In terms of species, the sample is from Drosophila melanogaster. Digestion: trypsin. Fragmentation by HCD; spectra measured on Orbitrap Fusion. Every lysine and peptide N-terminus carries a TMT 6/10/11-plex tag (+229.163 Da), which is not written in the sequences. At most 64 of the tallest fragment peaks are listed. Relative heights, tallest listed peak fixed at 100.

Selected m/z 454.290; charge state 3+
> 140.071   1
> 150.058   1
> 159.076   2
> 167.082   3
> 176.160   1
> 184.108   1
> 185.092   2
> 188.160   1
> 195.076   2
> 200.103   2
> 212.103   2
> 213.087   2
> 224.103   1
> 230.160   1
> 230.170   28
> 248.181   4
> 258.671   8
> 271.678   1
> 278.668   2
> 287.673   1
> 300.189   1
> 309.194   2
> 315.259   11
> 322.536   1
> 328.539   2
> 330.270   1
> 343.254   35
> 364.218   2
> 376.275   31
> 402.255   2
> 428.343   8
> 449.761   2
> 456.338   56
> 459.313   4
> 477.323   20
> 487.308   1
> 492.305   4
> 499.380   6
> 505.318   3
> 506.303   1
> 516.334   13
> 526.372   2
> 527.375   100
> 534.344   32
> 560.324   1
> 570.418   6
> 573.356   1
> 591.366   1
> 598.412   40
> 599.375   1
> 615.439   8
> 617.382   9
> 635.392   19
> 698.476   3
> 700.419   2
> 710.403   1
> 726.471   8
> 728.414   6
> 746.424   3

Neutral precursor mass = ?
Computed: 1359.848 Da. Method: (m/z − 1.00728) × 3.

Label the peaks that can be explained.
376.275 is y1 +K | 477.323 is y2 +T | 534.344 is y3 +G | 635.392 is y4 +T | 343.254 is b1 +L | 456.338 is b2 +I | 527.375 is b3 +A | 598.412 is b4 +A | 726.471 is b5 +Q | 459.313 is y2-H2O | 230.160 is y2-H2O^2 | 516.334 is y3-H2O | 258.671 is y3-H2O^2 | 617.382 is y4-H2O | 309.194 is y4-H2O^2 | 746.424 is y5-NH3 | 315.259 is a1 | 428.343 is a2 | 499.380 is a3 | 570.418 is a4 | 698.476 is a5 | 159.076 is int(TG) | 200.103 is int(AQ) | 230.170 is cleaved tag

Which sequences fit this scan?
LIAAQTGTK
Match confidence: near certain
Could also be: none in contention

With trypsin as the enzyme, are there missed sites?
None.